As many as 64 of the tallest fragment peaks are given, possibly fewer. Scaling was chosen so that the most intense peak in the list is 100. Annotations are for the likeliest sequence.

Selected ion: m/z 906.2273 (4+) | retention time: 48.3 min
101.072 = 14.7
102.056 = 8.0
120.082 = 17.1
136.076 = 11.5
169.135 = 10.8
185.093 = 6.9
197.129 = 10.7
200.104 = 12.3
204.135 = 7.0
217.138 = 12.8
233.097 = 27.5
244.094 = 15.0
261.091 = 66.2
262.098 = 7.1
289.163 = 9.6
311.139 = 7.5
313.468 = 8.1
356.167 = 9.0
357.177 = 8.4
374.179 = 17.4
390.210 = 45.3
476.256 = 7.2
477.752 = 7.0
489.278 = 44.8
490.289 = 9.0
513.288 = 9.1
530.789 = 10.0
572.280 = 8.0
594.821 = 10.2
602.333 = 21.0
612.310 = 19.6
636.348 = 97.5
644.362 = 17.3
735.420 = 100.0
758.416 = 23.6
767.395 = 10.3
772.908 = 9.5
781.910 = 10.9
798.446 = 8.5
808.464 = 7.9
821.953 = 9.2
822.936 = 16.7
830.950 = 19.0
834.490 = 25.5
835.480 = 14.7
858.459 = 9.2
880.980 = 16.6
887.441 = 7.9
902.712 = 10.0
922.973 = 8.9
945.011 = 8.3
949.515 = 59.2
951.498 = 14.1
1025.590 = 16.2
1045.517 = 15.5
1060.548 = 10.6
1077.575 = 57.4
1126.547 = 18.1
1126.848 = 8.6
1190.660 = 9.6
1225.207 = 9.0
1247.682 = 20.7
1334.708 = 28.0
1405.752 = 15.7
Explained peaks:
  735.420 y6
  636.348 y5
  261.091 b2
  949.515 y8
  1077.575 y9
  390.210 y3
  489.278 y4
  1334.708 y12
  233.097 a2
  834.490 y7
  758.416 y14-H2O²⁺
  602.333 PVYNK internal
  1247.682 y11
  830.950 b14²⁺
  374.179 b3
  120.082 Imm-F
  1405.752 y13
  244.094 QD internal
  101.072 Imm-Q
  200.104 AQ internal
  136.076 Imm-Y
  169.135 PV-CO internal
  197.129 PV internal
  1060.548 y9-NH3
  767.395 y14²⁺
  1190.660 y10
  289.163 y2
  772.908 b13-NH3²⁺
  821.953 b14-H2O²⁺
  858.459 y16-H2O²⁺
  356.167 b3-H2O
  922.973 y17-H2O²⁺
  357.177 LQD internal
  945.011 b16²⁺
  102.056 a1
What it could be:
1. EMLPVYNKPVVQYVVEEAQASGLQDVVFVTNR: 0.99
Mods: none
Calculated monoisotopic mass: 3620.8549 Da
Bond coverage: 17 of 31
Protein match: UTP--glucose-1-phosphate uridylyltransferase (galU, A0A4P6HL27)
Position in protein: 27-58
Measured neutral mass: 3620.880 Da

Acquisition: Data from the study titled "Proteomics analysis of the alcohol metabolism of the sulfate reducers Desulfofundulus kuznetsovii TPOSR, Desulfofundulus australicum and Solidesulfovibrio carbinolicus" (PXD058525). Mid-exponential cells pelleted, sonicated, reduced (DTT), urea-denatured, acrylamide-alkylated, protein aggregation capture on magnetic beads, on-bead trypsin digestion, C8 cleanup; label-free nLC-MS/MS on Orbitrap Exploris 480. Sample conditions: material: cells; genotype: wild type; treatment: electron donor: ethanol; dose: 20 mM; medium: sulfate basal medium with cobalt and vitamin B12; time: mid-exponential phase. The proteins underwent trypsin digestion. The fragmentation method was HCD, and the measurements were made on Orbitrap Exploris 480.